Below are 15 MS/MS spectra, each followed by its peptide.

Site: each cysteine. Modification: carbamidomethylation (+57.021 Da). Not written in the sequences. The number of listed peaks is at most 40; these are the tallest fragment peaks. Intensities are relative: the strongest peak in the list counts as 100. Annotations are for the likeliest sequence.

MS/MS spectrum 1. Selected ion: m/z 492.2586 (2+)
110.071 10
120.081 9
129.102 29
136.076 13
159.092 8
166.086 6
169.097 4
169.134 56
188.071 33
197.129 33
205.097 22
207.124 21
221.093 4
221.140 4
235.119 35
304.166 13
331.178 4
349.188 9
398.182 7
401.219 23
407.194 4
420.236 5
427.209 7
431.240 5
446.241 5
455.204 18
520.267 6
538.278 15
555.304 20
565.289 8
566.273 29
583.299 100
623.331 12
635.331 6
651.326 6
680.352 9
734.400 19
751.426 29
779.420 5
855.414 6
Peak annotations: 205.097: y1 +W | 304.166: y2 +V | 401.219: y3 +P | 538.278: y4 +H | 635.331: y5 +P | 855.414: y7 +GY | 349.188: b3 +KGY | 446.241: b4 +P | 583.299: b5 +H | 680.352: b6 +P | 779.420: b7 +V | 520.267: y4-18 | 169.097: b2-17 | 331.178: b3-18 | 565.289: b5-18 | 566.273: b5-17 | 555.304: a5 | 751.426: a7 | 169.134: internal PV-28 | 197.129: internal PV | 207.124: internal PH-28 | 221.093: internal GY | 235.119: internal PH | 398.182: internal YPH | 431.240: internal PHPV | 455.204: internal GYPH | 110.071: imm(H) | 136.076: imm(Y) | 159.092: imm(W)
Rank 1: KGYPHPVW
P(correct): 99%
Share of listed intensity explained: 80%; Source protein: Chromo domain-containing protein cec-4 (cec-4, Q19972); Protein positions: 109-116; Protein's organism: Caenorhabditis elegans

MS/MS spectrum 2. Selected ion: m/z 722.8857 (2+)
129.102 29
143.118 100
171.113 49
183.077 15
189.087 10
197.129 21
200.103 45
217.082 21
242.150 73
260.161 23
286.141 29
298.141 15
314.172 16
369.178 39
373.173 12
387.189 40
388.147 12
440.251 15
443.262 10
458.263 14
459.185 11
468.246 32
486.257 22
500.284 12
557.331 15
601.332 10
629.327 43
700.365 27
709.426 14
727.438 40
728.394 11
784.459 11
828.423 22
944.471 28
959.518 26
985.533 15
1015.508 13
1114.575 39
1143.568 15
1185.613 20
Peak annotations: 260.161: y2 +QL | 959.518: y10 | 171.113: b2 +GI | 286.141: b3 +D | 387.189: b4 +T | 486.257: b5 +V | 727.438: b7 +KI | 784.459: b8 +G | 985.533: b11 +GSG | 1114.575: b12 +E | 1185.613: b13 +A | 242.150: y2-18 | 314.172: y3-17 | 629.327: y13-17(2+) | 369.178: b4-18 | 468.246: b5-18 | 709.426: b7-18 | 143.118: a2 | 458.263: a5 | 189.087: internal DT-28 | 200.103: internal AQ | 217.082: internal DT
Rank 1: GIDTVKIGGSGEAQL
P(correct): 99%
Share of listed intensity explained: 71%; Source protein: Peptidase A1 domain-containing protein (asp-13, Q22972); Protein positions: 142-156; Protein's organism: Caenorhabditis elegans

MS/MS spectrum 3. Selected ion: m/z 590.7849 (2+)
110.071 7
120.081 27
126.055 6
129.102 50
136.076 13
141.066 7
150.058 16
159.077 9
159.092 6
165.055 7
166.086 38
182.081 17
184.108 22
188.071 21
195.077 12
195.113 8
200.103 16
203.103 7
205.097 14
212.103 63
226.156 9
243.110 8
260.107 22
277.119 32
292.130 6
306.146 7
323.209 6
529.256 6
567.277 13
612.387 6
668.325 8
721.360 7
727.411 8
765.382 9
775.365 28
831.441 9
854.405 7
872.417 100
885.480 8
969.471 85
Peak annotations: 205.097: y1 +W | 306.146: y2 +T | 775.365: y6 | 872.417: y7 +P | 969.471: y8 +P | 212.103: b2 +PN | 854.405: y7-18 | 195.077: b2-17 | 292.130: b3-17 | 184.108: a2 | 195.113: internal PP | 226.156: internal PK | 323.209: internal PPK | 567.277: internal PPKED | 668.325: internal PPKEDT | 159.092: imm(W)
Rank 1: PNPPPKEDTW
P(correct): 99%
Share of listed intensity explained: 52%

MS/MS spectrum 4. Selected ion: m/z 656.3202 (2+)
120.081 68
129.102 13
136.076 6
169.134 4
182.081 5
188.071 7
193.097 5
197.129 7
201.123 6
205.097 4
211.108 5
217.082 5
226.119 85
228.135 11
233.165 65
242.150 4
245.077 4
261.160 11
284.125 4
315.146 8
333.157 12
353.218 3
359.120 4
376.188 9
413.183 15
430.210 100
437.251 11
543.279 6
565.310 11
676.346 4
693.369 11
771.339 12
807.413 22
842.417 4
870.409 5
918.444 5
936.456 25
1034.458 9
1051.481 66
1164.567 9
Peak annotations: 182.081: y1 +Y | 437.251: y3 +RV | 565.310: y4 +Q | 693.369: y5 +Q | 807.413: y6 +N | 936.456: y7 +E | 1051.481: y8 +D | 1164.567: y9 +L | 261.160: b2 +FL | 376.188: b3 +D | 676.346: y5-17 | 918.444: y7-18 | 1034.458: y8-17 | 233.165: a2 | 217.082: internal DE-28 | 245.077: internal DE | 359.120: internal DEN | 120.081: imm(F) | 136.076: imm(Y)
Rank 1: FLDENQQRVY
P(correct): 99%
Share of listed intensity explained: 52%; Source protein: Putative H/ACA ribonucleoprotein complex subunit 3 (nola-3, Q9XVR8); Protein positions: 6-15; Protein's organism: Caenorhabditis elegans

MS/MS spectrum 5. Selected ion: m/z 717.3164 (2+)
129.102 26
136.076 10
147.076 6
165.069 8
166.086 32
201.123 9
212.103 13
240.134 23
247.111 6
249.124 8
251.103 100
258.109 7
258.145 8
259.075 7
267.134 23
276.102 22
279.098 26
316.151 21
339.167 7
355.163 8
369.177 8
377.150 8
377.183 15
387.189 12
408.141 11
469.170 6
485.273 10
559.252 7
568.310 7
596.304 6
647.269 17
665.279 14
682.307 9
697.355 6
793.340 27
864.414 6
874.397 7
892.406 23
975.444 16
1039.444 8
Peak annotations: 166.086: y1 +F | 267.134: y2 +T | 279.098: b2 +DY | 408.141: b3 +E | 665.279: b5 +KE | 793.340: b6 +Q | 892.406: b7 +V | 1039.444: b8 +M(ox) | 249.124: y2-18 | 377.183: y3-18 | 647.269: b5-18 | 874.397: b7-18 | 975.444: b8-64 | 251.103: a2 | 864.414: a7 | 240.134: internal EK-18 | 247.111: internal VM(ox) | 258.109: internal EQ | 258.145: internal EK | 276.102: internal M(ox)Q | 369.177: internal EKE-18 | 377.150: internal M(ox)QT | 387.189: internal EKE | 485.273: internal KEQV | 136.076: imm(Y)
Rank 1: DYEKEQVM(ox)QTF
P(correct): 99%
Share of listed intensity explained: 76%; Source protein: Pre-mRNA-processing factor 19 (prp-19, Q10051); Protein positions: 237-247; Protein's organism: Caenorhabditis elegans

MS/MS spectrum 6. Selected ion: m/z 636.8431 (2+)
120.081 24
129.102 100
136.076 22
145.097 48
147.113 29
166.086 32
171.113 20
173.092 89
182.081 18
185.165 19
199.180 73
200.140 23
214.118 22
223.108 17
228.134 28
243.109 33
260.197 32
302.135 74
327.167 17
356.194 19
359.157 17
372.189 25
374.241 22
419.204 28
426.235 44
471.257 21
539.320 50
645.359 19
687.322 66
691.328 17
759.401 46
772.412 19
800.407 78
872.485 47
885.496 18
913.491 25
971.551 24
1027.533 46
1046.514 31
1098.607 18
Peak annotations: 260.197: y2 +KL | 645.359: y7 | 759.401: y8 +N | 872.485: y9 +L | 971.551: y10 +V | 173.092: b2 +TA | 302.135: b3 +E | 145.097: a2 | 243.109: internal NGA | 356.194: internal LNGA
Rank 1: TAEVLNGADAAKL
P(correct): 99%
Share of listed intensity explained: 31%; Source protein: Enoyl-CoA hydratase, mitochondrial (ech-5, O45106); Protein positions: 192-204; Protein's organism: Caenorhabditis elegans

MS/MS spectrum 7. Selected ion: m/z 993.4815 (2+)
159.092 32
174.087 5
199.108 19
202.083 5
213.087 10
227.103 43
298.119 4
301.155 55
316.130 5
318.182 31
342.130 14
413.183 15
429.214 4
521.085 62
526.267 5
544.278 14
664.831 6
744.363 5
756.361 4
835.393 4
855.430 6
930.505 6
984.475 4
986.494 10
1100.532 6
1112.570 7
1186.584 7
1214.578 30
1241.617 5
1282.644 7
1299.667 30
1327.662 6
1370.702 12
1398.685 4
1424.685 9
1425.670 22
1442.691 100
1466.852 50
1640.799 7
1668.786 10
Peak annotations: 318.182: y2 +WL | 544.278: y4 +PE | 202.083: b2 +NS | 744.363: b6 | 986.494: b8 +LE | 1100.532: b9 +N | 1214.578: b10 +N | 1327.662: b11 +I | 1442.691: b12 +D | 1668.786: b14 +PE | 429.214: y3-18 | 526.267: y4-18 | 1424.685: b12-18 | 1425.670: b12-17 | 174.087: a2 | 1186.584: a10 | 1299.667: a11 | 1640.799: a14 | 984.475: precursor-18(2+) | 199.108: internal PE-28 | 213.087: internal DP | 227.103: internal PE | 298.119: internal EW-18 | 316.130: internal EW | 342.130: internal DPE | 413.183: internal PEW | 159.092: imm(W)
Rank 1: NSEKERLENNIDPEWL
P(correct): 99%
Share of listed intensity explained: 66%; Source protein: K Homology domain-containing protein (CELE_E02D9.1, Q8MXD9); Protein positions: 104-119; Protein's organism: Caenorhabditis elegans

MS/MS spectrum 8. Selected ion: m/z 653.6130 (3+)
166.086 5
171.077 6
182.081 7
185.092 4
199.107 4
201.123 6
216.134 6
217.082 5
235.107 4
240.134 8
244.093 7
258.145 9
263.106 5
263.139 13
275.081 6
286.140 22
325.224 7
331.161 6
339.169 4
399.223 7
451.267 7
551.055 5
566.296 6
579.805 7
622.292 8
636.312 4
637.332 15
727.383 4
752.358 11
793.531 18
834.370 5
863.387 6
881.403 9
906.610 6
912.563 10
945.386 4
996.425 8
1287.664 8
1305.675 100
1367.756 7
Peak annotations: 182.081: y1 +Y | 451.267: y3 +RI | 566.296: y4 +D | 637.332: y5 +A | 752.358: y6 +D | 881.403: y7 +E | 996.425: y8 +D | 216.134: b2 +SK | 331.161: b3 +D | 166.086: b3(2+) | 834.370: b7 | 863.387: y7-18 | 199.107: b2-17 | 945.386: b8-18
Rank 1: SKDPYDQEDEDADRIY
P(correct): 99%
Share of listed intensity explained: 26%; Source protein: Pre-mRNA-processing factor 6 (prp-6, Q9GRZ2); Protein positions: 103-118; Protein's organism: Caenorhabditis elegans

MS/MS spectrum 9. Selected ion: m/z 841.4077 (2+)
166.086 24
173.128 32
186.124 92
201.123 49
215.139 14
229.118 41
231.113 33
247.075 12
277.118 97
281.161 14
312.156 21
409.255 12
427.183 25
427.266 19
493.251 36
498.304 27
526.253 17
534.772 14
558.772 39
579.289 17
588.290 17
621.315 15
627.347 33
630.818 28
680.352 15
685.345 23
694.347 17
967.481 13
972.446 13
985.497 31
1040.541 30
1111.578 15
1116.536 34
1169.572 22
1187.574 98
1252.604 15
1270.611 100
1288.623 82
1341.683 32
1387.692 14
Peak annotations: 166.086: y1 +F | 427.266: b4 | 498.304: b5 +A | 627.347: b6 +E | 985.497: b9 +KDD | 493.251: b9(2+) | 1116.536: b10 +M | 558.772: b10(2+) | 1187.574: b11 +A | 1288.623: b12 +T | 1387.692: b13 +V | 694.347: b13(2+) | 277.118: y2-18 | 281.161: b3-18 | 409.255: b4-18 | 967.481: b9-18 | 1169.572: b11-18 | 1270.611: b12-18 | 685.345: b13-18(2+) | 173.128: internal TV-28 | 186.124: internal GK | 201.123: internal TV | 229.118: internal VE | 247.075: internal DM
Rank 1: (ac)-AGKKAEKDDMATVEF
P(correct): 95%
Share of listed intensity explained: 75%; Source protein: RNA helicase (CELE_F33D11.10, O44781); Protein positions: 2-16; Protein's organism: Caenorhabditis elegans

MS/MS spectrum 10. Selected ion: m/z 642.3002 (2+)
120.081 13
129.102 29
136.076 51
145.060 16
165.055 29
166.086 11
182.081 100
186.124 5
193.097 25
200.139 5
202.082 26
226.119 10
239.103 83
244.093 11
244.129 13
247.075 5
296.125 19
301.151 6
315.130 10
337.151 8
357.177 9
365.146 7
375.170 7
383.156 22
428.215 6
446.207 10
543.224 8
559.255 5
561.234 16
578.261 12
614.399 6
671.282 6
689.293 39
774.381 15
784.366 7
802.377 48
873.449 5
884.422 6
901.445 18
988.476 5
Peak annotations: 182.081: y1 +Y | 239.103: y2 +G | 296.125: y3 +G | 383.156: y4 +S | 244.129: b2 +KD | 375.170: b3 +M | 446.207: b4 +A | 561.234: b5 +D | 689.293: b6 +Q | 802.377: b7 +L | 901.445: b8 +V | 988.476: b9 +S | 365.146: y4-18 | 226.119: b2-18 | 543.224: b5-18 | 671.282: b6-18 | 784.366: b7-18 | 884.422: b8-17 | 774.381: a7 | 873.449: a8 | 145.060: internal SG | 202.082: internal SGG | 244.093: internal DQ | 247.075: internal DM | 301.151: internal VSGG | 315.130: internal ADQ | 357.177: internal DQL | 428.215: internal ADQL | 136.076: imm(Y)
Rank 1: KDMADQLVSGGY
P(correct): 99%
Share of listed intensity explained: 80%; Source protein: Alpha-galactosidase (gana-1, Q21801); Protein positions: 54-65; Protein's organism: Caenorhabditis elegans

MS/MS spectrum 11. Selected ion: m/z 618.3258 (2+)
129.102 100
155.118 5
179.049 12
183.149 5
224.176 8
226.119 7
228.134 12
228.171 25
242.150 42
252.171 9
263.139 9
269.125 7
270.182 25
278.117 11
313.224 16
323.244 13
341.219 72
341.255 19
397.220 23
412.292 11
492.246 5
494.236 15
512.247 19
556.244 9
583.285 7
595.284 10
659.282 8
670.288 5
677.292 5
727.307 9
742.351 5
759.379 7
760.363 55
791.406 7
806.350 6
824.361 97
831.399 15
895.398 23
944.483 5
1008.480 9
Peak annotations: 556.244: y4 | 670.288: y5 +N | 727.307: y6 +G | 824.361: y7 +P | 895.398: y8 +A | 1008.480: y9 +L | 228.171: b2 +VK | 341.255: b3 +L | 412.292: b4 +A | 492.246: y4-64 | 760.363: y7-64 | 806.350: y7-18 | 831.399: y8-64 | 944.483: y9-64 | 323.244: b3-18 | 226.119: internal APG | 269.125: internal PGN | 313.224: internal KLA | 397.220: internal PGNK | 512.247: internal PGNKD | 659.282: internal PGNKDM(ox)
Rank 1: VKLAPGNKDM(ox)F
P(correct): 99%
Share of listed intensity explained: 51%; Source protein: Putative phospholipase B-like 3 (Y54F10AM.8, Q9BL07); Protein positions: 233-243; Protein's organism: Caenorhabditis elegans

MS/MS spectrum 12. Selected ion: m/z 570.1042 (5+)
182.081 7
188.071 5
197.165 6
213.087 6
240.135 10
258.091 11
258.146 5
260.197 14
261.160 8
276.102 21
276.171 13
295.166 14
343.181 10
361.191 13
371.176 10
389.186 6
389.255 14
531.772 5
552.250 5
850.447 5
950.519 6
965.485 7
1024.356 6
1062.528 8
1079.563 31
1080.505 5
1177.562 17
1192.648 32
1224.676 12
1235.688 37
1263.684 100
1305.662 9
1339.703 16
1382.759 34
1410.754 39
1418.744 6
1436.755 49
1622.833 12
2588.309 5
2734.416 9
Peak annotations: 260.197: y2 +KL | 1224.676: y10 | 1339.703: y11 +D | 1436.755: y12 +P | 258.146: b3 +SAV | 950.519: b9 | 1079.563: b10 +E | 1192.648: b11 +L | 1263.684: b12 +A | 1410.754: b13 +F | 1622.833: b15 +PD | 1418.744: y12-18 | 240.135: b3-18 | 1062.528: b10-17 | 531.772: b10-17(2+) | 1235.688: a12 | 1382.759: a13 | 213.087: internal PD
Rank 1: SAVRPAPRDELAFPDEEKRAHVDKL
P(correct): 90%
Share of listed intensity explained: 67%; Source protein: Nucleolar GTP-binding protein 1 (nog-1, O44411); Protein positions: 615-639; Protein's organism: Caenorhabditis elegans

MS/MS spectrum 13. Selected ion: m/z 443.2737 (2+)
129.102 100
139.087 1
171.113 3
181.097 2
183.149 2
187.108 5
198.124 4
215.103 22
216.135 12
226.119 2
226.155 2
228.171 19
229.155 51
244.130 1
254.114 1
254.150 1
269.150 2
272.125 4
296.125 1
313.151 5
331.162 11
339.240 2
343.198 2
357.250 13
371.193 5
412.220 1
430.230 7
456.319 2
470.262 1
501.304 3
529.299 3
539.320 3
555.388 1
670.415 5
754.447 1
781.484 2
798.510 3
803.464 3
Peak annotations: 229.155: y2 +PL | 357.250: y3 +K | 456.319: y4 +V | 555.388: y5 +V | 670.415: y6 +D | 798.510: y7 +K | 216.135: b2 +SK | 331.162: b3 +D | 430.230: b4 +V | 529.299: b5 +V | 754.447: b7 +KP | 339.240: y3-18 | 781.484: y7-17 | 198.124: b2-18 | 313.151: b3-18 | 412.220: b4-18 | 501.304: a5 | 343.198: internal KDV
Rank 1: SKDVVKPL
P(correct): 99%
Share of listed intensity explained: 41%; Source protein: Short/branched chain specific acyl-CoA dehydrogenase, mitochondrial (acdh-1, H2KZG6); Protein positions: 63-70; Protein's organism: Caenorhabditis elegans

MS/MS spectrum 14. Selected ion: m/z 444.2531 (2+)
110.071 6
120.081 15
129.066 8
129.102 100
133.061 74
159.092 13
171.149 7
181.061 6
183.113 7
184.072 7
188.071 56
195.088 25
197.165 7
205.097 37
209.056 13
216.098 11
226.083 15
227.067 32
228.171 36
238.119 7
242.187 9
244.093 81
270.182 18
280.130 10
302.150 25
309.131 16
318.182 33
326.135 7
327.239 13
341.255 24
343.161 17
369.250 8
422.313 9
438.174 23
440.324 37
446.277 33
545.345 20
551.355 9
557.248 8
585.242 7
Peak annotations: 205.097: y1 +W | 318.182: y2 +I | 446.277: y3 +K | 545.345: y4 +V | 244.093: b2 +DQ | 343.161: b3 +V | 226.083: b2-18 | 227.067: b2-17 | 326.135: b3-17 | 216.098: a2 | 327.239: internal VVK | 341.255: internal VKI | 440.324: internal VVKI | 159.092: imm(W)
Rank 1: DQVVKIW
P(correct): 99%
Share of listed intensity explained: 42%; Source protein: WD_REPEATS_REGION domain-containing protein (CELE_T02H6.1, A9D0C6); Protein positions: 217-223; Protein's organism: Caenorhabditis elegans

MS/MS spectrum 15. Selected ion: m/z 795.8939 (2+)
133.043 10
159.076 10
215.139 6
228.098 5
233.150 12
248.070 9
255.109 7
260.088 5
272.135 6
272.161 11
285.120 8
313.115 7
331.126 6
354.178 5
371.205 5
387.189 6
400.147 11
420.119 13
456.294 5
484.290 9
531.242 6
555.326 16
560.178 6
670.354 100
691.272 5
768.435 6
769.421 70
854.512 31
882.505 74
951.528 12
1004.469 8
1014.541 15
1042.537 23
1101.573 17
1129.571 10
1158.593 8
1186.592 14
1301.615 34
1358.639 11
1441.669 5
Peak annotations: 233.150: y2 +TL | 272.135: b2 +DR | 371.205: b3 +V | 484.290: b4 +L | 555.326: b5 +A | 670.354: b6 +D | 769.421: b7 +V | 882.505: b8 +I | 1042.537: b9 +C | 1129.571: b10 +S | 1186.592: b11 +G | 1301.615: b12 +D | 1358.639: b13 +G | 215.139: y2-18 | 272.161: y3-18 | 387.189: y4-18 | 531.242: y6-18 | 691.272: y7-18 | 255.109: b2-17 | 354.178: b3-17 | 1441.669: b14-18 | 456.294: a4 | 854.512: a8 | 1014.541: a9 | 1101.573: a10 | 1158.593: a11 | 159.076: internal GT | 248.070: internal CS | 260.088: internal SGD | 331.126: internal GDGT | 420.119: internal CSGD | 133.043: imm(C(cam))
Rank 1: DRVLADVICSGDGTL
P(correct): 99%
Share of listed intensity explained: 90%; Source protein: tRNA (cytosine(34)-C(5))-methyltransferase (nsun-2, Q9BL15); Protein positions: 252-266; Protein's organism: Caenorhabditis elegans

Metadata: Sample organism: Caenorhabditis elegans. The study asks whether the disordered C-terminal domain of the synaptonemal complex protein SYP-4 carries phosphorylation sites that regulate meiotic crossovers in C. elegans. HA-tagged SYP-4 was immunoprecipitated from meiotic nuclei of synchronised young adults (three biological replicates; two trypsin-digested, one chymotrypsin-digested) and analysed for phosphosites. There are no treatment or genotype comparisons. Meiotic nuclei isolated from young adults; anti-HA immunoprecipitation of SYP-4::HA, SDS-PAGE, in-gel trypsin or chymotrypsin digestion; nanoLC C18 (HSS T3) coupled to Orbitrap Fusion Lumos, positive mode, data-dependent MS/MS; Mascot search with phospho (STY). The digesting enzyme was chymotrypsin.